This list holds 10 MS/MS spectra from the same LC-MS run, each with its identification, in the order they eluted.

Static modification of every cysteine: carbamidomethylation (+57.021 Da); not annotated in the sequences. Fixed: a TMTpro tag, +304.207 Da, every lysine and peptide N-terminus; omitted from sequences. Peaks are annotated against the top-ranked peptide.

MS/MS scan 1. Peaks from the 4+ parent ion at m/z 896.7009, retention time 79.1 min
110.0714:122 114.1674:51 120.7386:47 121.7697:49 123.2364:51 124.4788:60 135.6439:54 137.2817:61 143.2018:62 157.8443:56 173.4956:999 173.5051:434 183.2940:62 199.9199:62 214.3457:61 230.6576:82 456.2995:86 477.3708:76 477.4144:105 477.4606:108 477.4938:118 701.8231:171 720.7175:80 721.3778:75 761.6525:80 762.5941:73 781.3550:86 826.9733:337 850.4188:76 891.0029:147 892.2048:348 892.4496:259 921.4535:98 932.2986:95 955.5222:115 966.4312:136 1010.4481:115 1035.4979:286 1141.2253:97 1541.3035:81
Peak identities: 110.0714 is imm(H) | 701.8231 is b10^2+ | 721.3778 is b4 | 826.9733 is y9^2+ | 850.4188 is b5 | 891.0029 is y11^2+ | 892.2048 is parent-H2O^4+ | 892.4496 is parent-NH3^4+ | 921.4535 is b6 | 955.5222 is y12^2+ | 966.4312 is b16^2+ | 1035.4979 is b7
Interpretation: EADTEANHTESGQEGAPEEVADEKK
Confidence: highly likely, 90%
Modified residues: only the fixed ones | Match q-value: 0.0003 | Protein match: Condensin complex subunit 2 (Ncaph, Q8C156) | Species: Mus musculus | Residues the ladder does not order: E1-T4, H8-E10, S11-Q13, G15-A16, P17-K25

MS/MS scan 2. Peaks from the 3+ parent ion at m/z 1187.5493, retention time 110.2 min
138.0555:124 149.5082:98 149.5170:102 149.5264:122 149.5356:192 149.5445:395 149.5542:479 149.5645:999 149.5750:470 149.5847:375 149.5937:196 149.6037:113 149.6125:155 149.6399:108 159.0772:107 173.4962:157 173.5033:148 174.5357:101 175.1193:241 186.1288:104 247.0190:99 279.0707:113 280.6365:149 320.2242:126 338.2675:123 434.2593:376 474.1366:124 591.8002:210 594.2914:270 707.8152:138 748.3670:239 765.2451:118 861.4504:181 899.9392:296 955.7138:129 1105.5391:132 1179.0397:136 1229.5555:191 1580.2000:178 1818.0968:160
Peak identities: 175.1193 is y1 | 434.2593 is b1 | 591.8002 is y7^2+ | 594.2914 is b2 | 748.3670 is b4 | 861.4504 is b5 | 899.9392 is y13^2+
Interpretation: ECPGIQDTPESEDSTLEADDEKSEDR
Confidence: highly likely, 90%
Modified residues: only the fixed ones | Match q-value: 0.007 | Protein match: WD repeat-containing protein 3 (Wdr3, Q8BHB4) | Species: Mus musculus | Residues the ladder does not order: P3-G4, Q6-D13, S14-D19, D20-D25

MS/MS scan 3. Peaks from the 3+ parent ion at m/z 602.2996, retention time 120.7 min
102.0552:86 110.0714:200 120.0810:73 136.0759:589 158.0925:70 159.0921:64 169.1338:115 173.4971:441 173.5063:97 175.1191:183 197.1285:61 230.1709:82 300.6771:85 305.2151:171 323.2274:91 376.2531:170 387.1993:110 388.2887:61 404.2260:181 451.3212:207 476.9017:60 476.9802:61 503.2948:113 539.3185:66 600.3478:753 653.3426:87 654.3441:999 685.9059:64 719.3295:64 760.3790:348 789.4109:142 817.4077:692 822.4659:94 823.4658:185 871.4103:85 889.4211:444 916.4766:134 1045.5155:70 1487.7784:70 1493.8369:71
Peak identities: 102.0552 is imm(E) | 136.0759 is imm(Y) | 158.0925 is y1-NH3 | 169.1338 is int(PV-CO) | 175.1191 is y1 | 197.1285 is int(PV) | 300.6771 is y6^2+ | 305.2151 is whole tag | 376.2531 is b1 | 387.1993 is y4-NH3 | 404.2260 is y4 | 503.2948 is y5 | 539.3185 is b2 | 600.3478 is y6 | 654.3441 is b3 | 760.3790 is y7 | 789.4109 is a4 | 817.4077 is b4 | 871.4103 is y8-H2O | 889.4211 is y8 | 916.4766 is b5 | 1045.5155 is b6
Interpretation: AYDYVECPVTGAR
Confidence: almost certain, 99%
Modified residues: only the fixed ones | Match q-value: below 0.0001 | Protein match: Holocytochrome c-type synthase (Hccs, P53702) | Species: Mus musculus | Residues the ladder does not order: T10-A12

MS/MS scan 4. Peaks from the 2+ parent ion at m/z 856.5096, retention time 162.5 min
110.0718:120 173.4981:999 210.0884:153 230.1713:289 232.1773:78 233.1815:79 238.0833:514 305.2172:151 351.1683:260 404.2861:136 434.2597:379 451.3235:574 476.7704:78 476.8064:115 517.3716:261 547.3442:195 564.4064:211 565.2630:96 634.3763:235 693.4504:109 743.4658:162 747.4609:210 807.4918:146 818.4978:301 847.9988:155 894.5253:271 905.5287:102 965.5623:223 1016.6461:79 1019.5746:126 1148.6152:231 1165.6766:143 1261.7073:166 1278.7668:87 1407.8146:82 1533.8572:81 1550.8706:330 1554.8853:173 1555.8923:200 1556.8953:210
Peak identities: 305.2172 is whole tag | 434.2597 is b1 | 451.3235 is y1 | 547.3442 is b2 | 564.4064 is y2 | 634.3763 is b3 | 693.4504 is y3 | 747.4609 is b4 | 807.4918 is y4 | 818.4978 is b5 | 847.9988 is parent-NH3^2+ | 894.5253 is y5 | 905.5287 is b6 | 965.5623 is y6 | 1019.5746 is b7 | 1148.6152 is b8 | 1165.6766 is y8 | 1261.7073 is b9 | 1278.7668 is y9
Interpretation: ELSLASNELK
Confidence: almost certain, 99%
Modified residues: only the fixed ones | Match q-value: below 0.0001 | Protein match: Ribonuclease inhibitor (Rnh1, Q91VI7) | Species: Mus musculus | Residues the ladder does not order: none

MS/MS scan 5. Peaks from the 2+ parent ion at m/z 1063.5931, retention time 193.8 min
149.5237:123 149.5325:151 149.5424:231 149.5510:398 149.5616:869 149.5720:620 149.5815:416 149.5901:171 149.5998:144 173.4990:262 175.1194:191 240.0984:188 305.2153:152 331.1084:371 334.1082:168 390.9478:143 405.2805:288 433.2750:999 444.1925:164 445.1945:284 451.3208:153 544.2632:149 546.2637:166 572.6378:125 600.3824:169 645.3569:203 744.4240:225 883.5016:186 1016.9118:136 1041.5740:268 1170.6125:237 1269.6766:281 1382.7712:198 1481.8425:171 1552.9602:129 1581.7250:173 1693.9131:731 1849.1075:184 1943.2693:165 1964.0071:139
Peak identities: 175.1194 is y1 | 305.2153 is whole tag | 405.2805 is a1 | 433.2750 is b1 | 600.3824 is y5 | 645.3569 is b3 | 744.4240 is b4 | 883.5016 is y8 | 1041.5740 is y10 | 1170.6125 is y11 | 1269.6766 is y12 | 1382.7712 is y13 | 1481.8425 is y14 | 1693.9131 is y16
Interpretation: QPDVIVEASGPEAIQIR
Confidence: almost certain, 99%
Modified residues: only the fixed ones | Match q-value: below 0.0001 | Protein match: Utrophin (Utrn, E9Q6R7) | Species: Mus musculus | Residues the ladder does not order: P2-D3, A8-S9, G10-E12, A13-I16

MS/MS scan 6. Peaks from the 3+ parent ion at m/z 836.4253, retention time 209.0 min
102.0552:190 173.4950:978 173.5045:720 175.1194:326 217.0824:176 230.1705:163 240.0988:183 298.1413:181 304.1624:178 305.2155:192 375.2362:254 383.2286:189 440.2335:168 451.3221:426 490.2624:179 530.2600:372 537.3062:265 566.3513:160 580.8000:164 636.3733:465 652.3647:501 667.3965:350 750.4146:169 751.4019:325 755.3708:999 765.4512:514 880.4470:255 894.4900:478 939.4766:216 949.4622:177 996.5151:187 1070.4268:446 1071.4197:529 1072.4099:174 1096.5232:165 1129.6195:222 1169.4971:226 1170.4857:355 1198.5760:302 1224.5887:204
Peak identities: 102.0552 is imm(E) | 175.1194 is y1 | 304.1624 is y2 | 305.2155 is whole tag | 530.2600 is y4 | 652.3647 is b3 | 755.3708 is y6 | 765.4512 is b4 | 894.4900 is b5 | 996.5151 is y8 | 1198.5760 is y10
Interpretation: EAFLENSTLSDQLPQPEER
Confidence: almost certain, 99%
Modified residues: only the fixed ones | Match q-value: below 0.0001 | Protein match: Nesprin-2 (Syne2, Q6ZWQ0) | Species: Mus musculus | Residues the ladder does not order: E1-F3, N6-L9, S10-D11, Q12-L13, P14-Q15, P16-E17

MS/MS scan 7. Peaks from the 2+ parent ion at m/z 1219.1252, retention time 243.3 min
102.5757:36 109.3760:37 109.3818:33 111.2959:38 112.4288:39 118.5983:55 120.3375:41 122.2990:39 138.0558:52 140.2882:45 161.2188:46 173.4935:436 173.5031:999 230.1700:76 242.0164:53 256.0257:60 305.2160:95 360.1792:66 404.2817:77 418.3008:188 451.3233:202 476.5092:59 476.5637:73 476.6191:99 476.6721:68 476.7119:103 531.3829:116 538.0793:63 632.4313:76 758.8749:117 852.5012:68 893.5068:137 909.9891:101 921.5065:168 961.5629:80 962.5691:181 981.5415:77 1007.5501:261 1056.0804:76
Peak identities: 305.2160 is whole tag | 418.3008 is b1 | 451.3233 is y1 | 531.3829 is b2 | 632.4313 is b3 | 758.8749 is y10^2+ | 893.5068 is a5 | 921.5065 is b5
Interpretation: LLTECPPMMDTEYTK
Confidence: highly likely, 90%
Modified residues: only the fixed ones | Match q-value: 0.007 | Protein match: Exportin-2 (Cse1l, Q9ERK4) | Species: Mus musculus | Residues the ladder does not order: E4-C5, P6-T14

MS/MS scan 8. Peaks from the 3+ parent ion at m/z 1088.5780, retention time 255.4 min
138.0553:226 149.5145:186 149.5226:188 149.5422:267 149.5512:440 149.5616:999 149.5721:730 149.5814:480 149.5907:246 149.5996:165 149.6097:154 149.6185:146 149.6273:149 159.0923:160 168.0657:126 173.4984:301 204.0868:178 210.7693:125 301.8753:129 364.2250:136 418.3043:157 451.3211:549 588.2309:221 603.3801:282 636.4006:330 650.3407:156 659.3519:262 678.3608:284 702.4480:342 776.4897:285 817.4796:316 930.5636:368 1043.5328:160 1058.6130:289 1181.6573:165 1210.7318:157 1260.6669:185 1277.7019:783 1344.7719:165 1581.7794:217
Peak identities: 451.3211 is y1 | 603.3801 is b3 | 636.4006 is y3 | 702.4480 is b4 | 817.4796 is b5 | 930.5636 is b6 | 1058.6130 is b7 | 1260.6669 is b9 | 1277.7019 is y9
Interpretation: GLQVDLQSDGAAAEDIVPSEQSLGQK
Confidence: highly likely, 90%
Modified residues: only the fixed ones | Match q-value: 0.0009 | Protein match: DNA replication licensing factor MCM4 (Mcm4, P49717) | Species: Mus musculus | Residues the ladder does not order: G1-Q3, S8-D9, G10-V17, P18-L23, G24-Q25

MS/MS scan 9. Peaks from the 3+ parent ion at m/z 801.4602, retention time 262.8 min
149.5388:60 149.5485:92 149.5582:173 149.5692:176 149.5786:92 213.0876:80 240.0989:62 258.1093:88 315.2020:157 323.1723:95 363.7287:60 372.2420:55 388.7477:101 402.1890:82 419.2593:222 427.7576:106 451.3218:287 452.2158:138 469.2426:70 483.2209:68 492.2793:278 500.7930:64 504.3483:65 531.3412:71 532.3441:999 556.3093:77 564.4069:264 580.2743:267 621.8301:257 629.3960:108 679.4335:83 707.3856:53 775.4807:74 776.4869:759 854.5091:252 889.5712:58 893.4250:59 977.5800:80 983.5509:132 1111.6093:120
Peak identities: 213.0876 is int(PD) | 240.0989 is int(QE-H2O) | 258.1093 is int(QE) | 323.1723 is int(PPQ) | 388.7477 is y4^2+ | 419.2593 is b1 | 451.3218 is y1 | 452.2158 is int(PPQE) | 483.2209 is int(PQEQ) | 504.3483 is a2 | 532.3441 is b2 | 564.4069 is y2 | 580.2743 is int(PPQEQ) | 629.3960 is b3 | 679.4335 is y3 | 776.4869 is y4 | 854.5091 is b5 | 889.5712 is y5 | 983.5509 is b6 | 1111.6093 is b7
Interpretation: NLPPQEQMISALPDIK
Confidence: almost certain, 99%
Modified residues: only the fixed ones | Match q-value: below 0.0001 | Protein match: Protein phosphatase 1G (Ppm1g, Q61074) | Species: Mus musculus | Residues the ladder does not order: P4-Q5, M8-A11

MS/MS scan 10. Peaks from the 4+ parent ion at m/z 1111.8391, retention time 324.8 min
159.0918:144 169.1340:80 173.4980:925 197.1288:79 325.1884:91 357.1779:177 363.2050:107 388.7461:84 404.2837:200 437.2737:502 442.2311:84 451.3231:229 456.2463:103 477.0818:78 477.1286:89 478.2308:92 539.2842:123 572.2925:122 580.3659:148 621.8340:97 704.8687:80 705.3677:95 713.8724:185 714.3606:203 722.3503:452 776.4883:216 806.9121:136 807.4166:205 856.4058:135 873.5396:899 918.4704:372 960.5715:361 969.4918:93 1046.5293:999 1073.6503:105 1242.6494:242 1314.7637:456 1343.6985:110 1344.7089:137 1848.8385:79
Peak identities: 159.0918 is imm(W) | 169.1340 is int(PV-CO) | 197.1288 is int(PV) | 325.1884 is int(PVQ) | 357.1779 is int(PSTA) | 388.7461 is y4^2+ | 437.2737 is y5^2+ | 442.2311 is int(PGSLS) | 451.3231 is y1 | 456.2463 is int(PSTAV) | 539.2842 is int(PGSLSP) | 580.3659 is y2 | 722.3503 is b3 | 776.4883 is y4 | 873.5396 is y5 | 918.4704 is b5 | 960.5715 is y6 | 1046.5293 is b6 | 1073.6503 is y7 | 1242.6494 is b8 | 1314.7637 is y10 | 1343.6985 is b9 | 1344.7089 is b9 13C
Interpretation: QCEPVQPVTTWEIASLPSTAVTSETLPGSLSPPVEK
Confidence: highly likely, 90%
Modified residues: only the fixed ones | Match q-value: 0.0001 | Protein match: Disks large homolog 1 (Dlg1, Q811D0) | Species: Mus musculus | Residues the ladder does not order: Q1-E3, P4-V5, P7-V8, T10-L26, P27-S29, P33-V34

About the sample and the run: In terms of species, the sample is from Mus musculus. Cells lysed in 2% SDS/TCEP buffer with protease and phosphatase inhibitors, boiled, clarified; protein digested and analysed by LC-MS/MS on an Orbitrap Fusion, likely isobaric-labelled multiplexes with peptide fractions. Digestion was done with trypsin. Acquisition: HCD on Orbitrap Fusion.